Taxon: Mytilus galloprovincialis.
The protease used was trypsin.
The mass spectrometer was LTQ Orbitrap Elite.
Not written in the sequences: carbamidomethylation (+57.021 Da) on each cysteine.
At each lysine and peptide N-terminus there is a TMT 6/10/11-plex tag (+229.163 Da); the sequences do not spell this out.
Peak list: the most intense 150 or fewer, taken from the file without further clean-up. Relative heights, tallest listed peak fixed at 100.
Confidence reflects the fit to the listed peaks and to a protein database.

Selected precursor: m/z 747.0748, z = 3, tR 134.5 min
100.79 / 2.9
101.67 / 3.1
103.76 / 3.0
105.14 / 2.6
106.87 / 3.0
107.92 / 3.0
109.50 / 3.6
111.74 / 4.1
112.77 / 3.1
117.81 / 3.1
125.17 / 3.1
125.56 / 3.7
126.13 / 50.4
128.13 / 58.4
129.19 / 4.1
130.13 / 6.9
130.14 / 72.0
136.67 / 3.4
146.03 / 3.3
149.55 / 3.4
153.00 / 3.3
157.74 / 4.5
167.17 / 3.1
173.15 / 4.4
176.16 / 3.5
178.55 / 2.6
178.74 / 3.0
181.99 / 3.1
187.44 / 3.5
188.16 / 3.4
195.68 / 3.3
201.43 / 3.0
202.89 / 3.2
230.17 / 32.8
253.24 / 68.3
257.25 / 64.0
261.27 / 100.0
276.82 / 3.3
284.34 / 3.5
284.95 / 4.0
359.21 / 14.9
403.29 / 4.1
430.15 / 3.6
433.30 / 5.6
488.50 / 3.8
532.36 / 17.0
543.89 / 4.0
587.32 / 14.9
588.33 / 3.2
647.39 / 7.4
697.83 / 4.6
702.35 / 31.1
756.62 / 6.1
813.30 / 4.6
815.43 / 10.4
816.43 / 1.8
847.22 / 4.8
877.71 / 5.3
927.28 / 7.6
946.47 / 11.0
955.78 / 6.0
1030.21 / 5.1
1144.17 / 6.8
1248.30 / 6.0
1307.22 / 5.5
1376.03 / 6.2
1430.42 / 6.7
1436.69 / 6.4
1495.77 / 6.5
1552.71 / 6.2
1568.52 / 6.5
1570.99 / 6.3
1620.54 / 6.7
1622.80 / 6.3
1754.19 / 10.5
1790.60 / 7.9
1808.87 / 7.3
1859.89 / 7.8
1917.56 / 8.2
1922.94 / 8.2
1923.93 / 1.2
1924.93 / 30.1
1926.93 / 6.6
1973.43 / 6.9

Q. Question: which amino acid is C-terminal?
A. Lysine, symbol K.

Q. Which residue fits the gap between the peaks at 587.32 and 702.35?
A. The spacing of 115.03 matches aspartate (D), whose residue mass is 115.03.

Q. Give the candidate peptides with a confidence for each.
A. ELDDLMSSKDDVGK, 0.99

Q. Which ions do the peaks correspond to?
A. 130.14 -> reporter ion, 128.13 -> reporter ion, 126.13 -> reporter ion, 230.17 -> whole tag, 702.35 -> b4, 532.36 -> y3, 587.32 -> b3, 359.21 -> b1, 946.47 -> b6, 815.43 -> b5, 647.39 -> y4, 130.13 -> reporter ion, 433.30 -> y2, 588.33 -> b3 M+1, 816.43 -> b5 M+1

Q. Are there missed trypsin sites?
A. Number missed: 1, directly after K9.